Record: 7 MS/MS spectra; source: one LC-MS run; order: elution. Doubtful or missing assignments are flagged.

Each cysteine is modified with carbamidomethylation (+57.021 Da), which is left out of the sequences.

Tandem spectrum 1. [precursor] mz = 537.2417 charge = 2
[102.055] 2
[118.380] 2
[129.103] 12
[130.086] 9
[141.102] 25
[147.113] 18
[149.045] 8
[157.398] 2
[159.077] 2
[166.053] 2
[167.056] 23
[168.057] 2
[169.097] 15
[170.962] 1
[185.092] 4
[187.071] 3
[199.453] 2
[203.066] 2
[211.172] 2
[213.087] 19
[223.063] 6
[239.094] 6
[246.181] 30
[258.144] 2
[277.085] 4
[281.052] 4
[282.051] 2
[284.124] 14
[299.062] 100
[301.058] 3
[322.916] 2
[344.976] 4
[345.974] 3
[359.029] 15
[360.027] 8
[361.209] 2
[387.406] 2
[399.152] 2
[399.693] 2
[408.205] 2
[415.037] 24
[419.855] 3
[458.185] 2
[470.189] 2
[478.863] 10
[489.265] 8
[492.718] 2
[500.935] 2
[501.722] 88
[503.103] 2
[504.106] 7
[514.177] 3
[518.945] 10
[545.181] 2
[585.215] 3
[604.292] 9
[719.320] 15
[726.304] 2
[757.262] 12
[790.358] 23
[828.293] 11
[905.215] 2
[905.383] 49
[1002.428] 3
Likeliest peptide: APDADDQDVK
Conf.: firm
Close rivals: none
PTMs: none
Share of listed intensity explained: 56%
Bonds covered: 9 of 9
Organism: Homo sapiens
Peak identities: y1+ = 147.113; y2+ = 246.181; y3+ = 361.209; y4+ = 489.265; y5+ = 604.292; y6+ = 719.320; y7+ = 790.358; y8+ = 905.383; y9+ = 1002.428; y9++ = 501.722; b2+ = 169.097; b3+ = 284.124; b5+ = 470.189; b6+ = 585.215; b8+ = 828.293; y1-H2O+ = 129.103; y1-NH3+ = 130.086; y9-H2O++ = 492.718; a2+ = 141.102; int DA-CO = 159.077; int PD-CO = 185.092; int DA = 187.071; int PD = 213.087; int PDAD = 399.152; int DQDV = 458.185; int PDADD = 514.177

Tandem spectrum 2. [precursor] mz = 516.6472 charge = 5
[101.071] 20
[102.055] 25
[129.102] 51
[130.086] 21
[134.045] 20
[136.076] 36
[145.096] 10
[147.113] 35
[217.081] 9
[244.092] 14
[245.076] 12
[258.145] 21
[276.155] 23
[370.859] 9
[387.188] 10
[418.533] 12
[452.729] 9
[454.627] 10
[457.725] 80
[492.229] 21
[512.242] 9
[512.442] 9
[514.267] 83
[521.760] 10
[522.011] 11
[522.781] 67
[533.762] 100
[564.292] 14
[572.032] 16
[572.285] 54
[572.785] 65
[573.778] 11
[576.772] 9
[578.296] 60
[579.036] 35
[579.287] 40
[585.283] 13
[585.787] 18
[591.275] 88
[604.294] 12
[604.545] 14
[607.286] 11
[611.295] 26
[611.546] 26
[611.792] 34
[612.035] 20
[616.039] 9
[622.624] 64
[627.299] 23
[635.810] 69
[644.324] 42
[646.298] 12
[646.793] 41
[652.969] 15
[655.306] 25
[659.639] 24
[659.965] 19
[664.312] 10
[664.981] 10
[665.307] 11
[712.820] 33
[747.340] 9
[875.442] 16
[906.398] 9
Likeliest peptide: TARDAQRDLQDQDYRTGPSEEK
Conf.: firm
Close rivals: none
PTMs: none
Share of listed intensity explained: 53%
Bonds covered: 11 of 21
Organism: Homo sapiens
Peak identities: y1+ = 147.113; y2+ = 276.155; y4+ = 492.229; y6+ = 646.298; y9++ = 533.762; y10++ = 591.275; y11++ = 655.306; y12++ = 712.820; b8++ = 457.725; b9++ = 514.267; b10++ = 578.296; b11++ = 635.810; b17+++ = 664.312; y1-H2O+ = 129.102; y1-NH3+ = 130.086; y2-H2O+ = 258.145; y3-H2O+ = 387.188; y11-NH3++ = 646.793; b11-NH3++ = 627.299; a2+ = 145.096; int SE = 217.081; int QD = 244.092; imm Q = 101.071; imm E = 102.055; imm Y = 136.076

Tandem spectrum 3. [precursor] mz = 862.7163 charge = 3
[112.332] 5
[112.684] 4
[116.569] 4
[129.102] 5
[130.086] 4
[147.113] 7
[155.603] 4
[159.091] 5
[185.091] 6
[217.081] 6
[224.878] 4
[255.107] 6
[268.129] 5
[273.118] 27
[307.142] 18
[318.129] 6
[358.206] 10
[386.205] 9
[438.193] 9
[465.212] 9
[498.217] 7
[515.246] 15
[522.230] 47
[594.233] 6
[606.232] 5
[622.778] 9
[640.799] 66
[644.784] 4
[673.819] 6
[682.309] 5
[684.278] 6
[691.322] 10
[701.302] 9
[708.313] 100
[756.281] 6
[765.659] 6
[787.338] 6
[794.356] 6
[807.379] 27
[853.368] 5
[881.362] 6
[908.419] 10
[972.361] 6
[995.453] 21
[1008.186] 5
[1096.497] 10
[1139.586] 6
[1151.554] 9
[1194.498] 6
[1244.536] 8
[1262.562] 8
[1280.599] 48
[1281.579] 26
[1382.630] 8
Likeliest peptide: ASNLEGESNSSETPSTSTVWGGTCK
Conf.: firm
Close rivals: none
PTMs: only the fixed ones
Share of listed intensity explained: 74%
Bonds covered: 15 of 24
Organism: Homo sapiens
Peak identities: y1+ = 147.113; y2+ = 307.142; y4+ = 465.212; y5+ = 522.230; y6+ = 708.313; y7+ = 807.379; y8+ = 908.419; y9+ = 995.453; y10+ = 1096.497; y12+ = 1280.599; y12++ = 640.799; y13++ = 691.322; b3+ = 273.118; b4+ = 386.205; b5+ = 515.246; b7+ = 701.302; y1-H2O+ = 129.102; y1-NH3+ = 130.086; y12-H2O+ = 1262.562; y13-H2O++ = 682.309; b3-H2O+ = 255.107; b5-NH3+ = 498.217; b7-NH3+ = 684.278; a4+ = 358.206; int PS = 185.091; int ES = 217.081; int SET = 318.129; imm W = 159.091

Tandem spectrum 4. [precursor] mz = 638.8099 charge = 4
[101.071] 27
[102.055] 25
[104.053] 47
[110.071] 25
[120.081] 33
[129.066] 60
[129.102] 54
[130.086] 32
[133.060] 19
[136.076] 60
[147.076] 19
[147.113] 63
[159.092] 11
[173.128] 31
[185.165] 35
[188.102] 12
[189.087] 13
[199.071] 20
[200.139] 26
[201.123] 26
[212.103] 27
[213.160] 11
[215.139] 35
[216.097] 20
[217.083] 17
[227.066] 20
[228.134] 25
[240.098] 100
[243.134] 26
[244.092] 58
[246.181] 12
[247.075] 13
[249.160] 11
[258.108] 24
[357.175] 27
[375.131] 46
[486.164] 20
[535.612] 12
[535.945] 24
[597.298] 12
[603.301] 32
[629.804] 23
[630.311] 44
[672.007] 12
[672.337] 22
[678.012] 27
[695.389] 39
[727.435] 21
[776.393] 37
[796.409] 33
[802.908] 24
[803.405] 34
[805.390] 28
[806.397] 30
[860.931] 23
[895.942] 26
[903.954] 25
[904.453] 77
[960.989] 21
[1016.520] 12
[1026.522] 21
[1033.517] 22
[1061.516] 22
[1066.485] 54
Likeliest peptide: EQMDQISESN(deam)HLIHLSNTNNVK
Conf.: good
Close rivals: none
PTMs: deamidation on N10
Share of listed intensity explained: 45%
Bonds covered: 10 of 21
Organism: Homo sapiens
Peak identities: y1+ = 147.113; y2+ = 246.181; y7+ = 776.393; y9+ = 1026.522; y12++ = 695.389; y14++ = 796.409; y15++ = 860.931; y16++ = 904.453; y16+++ = 603.301; y17++ = 960.989; b2+ = 258.108; y1-H2O+ = 129.102; y1-NH3+ = 130.086; y6-NH3+ = 672.337; y16-NH3++ = 895.942; y18-NH3++ = 1016.520; b2-H2O+ = 240.098; b4-H2O+ = 486.164; a1+ = 102.055; int DQI = 357.175; int QMD = 375.131; imm Q = 101.071; imm M = 104.053; imm H = 110.071

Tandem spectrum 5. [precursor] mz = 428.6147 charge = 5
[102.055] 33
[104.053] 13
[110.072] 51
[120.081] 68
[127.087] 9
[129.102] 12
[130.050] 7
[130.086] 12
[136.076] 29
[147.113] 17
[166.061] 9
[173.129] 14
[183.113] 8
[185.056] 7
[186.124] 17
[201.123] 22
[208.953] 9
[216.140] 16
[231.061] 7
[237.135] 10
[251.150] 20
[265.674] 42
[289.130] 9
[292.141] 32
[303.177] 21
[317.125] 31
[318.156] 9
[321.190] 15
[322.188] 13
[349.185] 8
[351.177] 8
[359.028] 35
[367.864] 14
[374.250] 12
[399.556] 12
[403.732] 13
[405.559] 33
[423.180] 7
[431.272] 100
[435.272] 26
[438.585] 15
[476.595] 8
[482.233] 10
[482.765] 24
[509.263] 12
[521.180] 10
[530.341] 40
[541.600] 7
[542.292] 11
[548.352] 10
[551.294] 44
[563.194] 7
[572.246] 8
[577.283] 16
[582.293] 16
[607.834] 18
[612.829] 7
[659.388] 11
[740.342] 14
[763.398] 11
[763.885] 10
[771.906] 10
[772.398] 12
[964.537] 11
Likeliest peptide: NVHMNDN(deam)VLHSAFEVGARK
Conf.: tentative
Close rivals: NVHMN(deam)DNVLHSAFEVGARK (speculative); N(deam)VHMNDNVLHSAFEVGARK (speculative)
Organism: Homo sapiens
Peak identities, assuming the first: y1+ = 147.113; y3+ = 374.250; y4+ = 431.272; y4++ = 216.140; y5+ = 530.341; y5++ = 265.674; y6+ = 659.388; y7++ = 403.732; y9++ = 482.765; y10++ = 551.294; y10+++ = 367.864; y11++ = 607.834; y11+++ = 405.559; y12+++ = 438.585; y14++ = 772.398; b3+ = 351.177; y1-H2O+ = 129.102; y1-NH3+ = 130.086; y6-H2O++ = 321.190; y10-H2O++ = 542.292; y14-H2O++ = 763.398; y14-NH3++ = 763.885; a2+ = 186.124; int DN(deam) = 231.061; int VH = 237.135; int LH = 251.150; imm E = 102.055; imm M = 104.053; imm H = 110.072; imm F = 120.081

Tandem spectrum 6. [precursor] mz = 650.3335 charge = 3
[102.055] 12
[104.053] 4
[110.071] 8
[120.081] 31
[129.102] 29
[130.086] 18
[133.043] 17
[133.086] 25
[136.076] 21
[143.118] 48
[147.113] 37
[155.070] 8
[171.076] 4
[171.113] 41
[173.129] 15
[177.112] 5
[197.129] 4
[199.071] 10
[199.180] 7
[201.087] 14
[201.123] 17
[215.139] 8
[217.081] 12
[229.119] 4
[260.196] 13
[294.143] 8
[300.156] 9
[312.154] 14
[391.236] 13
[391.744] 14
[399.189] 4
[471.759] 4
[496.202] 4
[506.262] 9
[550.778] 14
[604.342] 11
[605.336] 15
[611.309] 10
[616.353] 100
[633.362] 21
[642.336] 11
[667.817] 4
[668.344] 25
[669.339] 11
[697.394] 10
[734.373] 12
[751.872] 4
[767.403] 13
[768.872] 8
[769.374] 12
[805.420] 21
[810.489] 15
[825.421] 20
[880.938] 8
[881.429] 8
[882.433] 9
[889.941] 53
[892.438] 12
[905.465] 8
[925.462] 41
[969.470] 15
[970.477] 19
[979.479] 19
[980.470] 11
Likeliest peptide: VAELRQLCSSAEVDMIK
Conf.: firm
Close rivals: none
PTMs: only the fixed ones
Share of listed intensity explained: 52%
Bonds covered: 15 of 16
Organism: Homo sapiens
Peak identities: y1+ = 147.113; y2+ = 260.196; y3+ = 391.236; y4+ = 506.262; y5+ = 605.336; y6+ = 734.373; y7+ = 805.420; y8+ = 892.438; y9+ = 979.479; y13++ = 768.872; y14++ = 825.421; y15++ = 889.941; y16++ = 925.462; b2+ = 171.113; b3+ = 300.156; b6+ = 697.394; b7+ = 810.489; y1-H2O+ = 129.102; y1-NH3+ = 130.086; y15-H2O++ = 880.938; y15-NH3++ = 881.429; a2+ = 143.118; int AE = 201.087; int EV-CO = 201.123; int EV = 229.119; imm E = 102.055; imm M = 104.053; imm C(cam) = 133.043; y13++ isotope = 769.374

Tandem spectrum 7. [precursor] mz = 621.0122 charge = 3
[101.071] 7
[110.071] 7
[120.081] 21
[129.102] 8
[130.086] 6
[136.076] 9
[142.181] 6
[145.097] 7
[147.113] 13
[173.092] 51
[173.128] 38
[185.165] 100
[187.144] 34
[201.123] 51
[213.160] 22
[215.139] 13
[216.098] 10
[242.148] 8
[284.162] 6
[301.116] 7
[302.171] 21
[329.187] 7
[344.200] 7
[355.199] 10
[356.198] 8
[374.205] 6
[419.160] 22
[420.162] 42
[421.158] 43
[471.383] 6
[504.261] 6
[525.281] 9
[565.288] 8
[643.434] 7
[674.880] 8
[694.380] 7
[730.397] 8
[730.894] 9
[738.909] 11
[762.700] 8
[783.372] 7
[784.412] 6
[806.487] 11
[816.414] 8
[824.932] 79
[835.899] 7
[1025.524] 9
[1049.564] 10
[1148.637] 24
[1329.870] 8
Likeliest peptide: VIGN(deam)QSLVNELAFTARK
Conf.: good
Close rivals: VIGNQ(deam)SLVNELAFTARK (speculative)
PTMs: deamidation on N4
Share of listed intensity explained: 42%
Bonds covered: 7 of 16
Organism: Homo sapiens
Peak identities, assuming the first: y1+ = 147.113; y7+ = 806.487; y9+ = 1049.564; y10+ = 1148.637; y12++ = 674.880; y13++ = 738.909; y15++ = 824.932; b2+ = 213.160; y1-H2O+ = 129.102; y1-NH3+ = 130.086; y13-NH3++ = 730.397; y15-NH3++ = 816.414; a2+ = 185.165; int GN(deam)Q = 301.116; imm Q = 101.071; imm F = 120.081; y13-NH3++ isotope = 730.894

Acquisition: Material from Homo sapiens was analysed. Conditions of this sample: material: colorectal tissue, microdissected cells (FFPE); clinical group: adenoma. Peptides were produced with trypsin as the protease. Fragmentation method: HCD.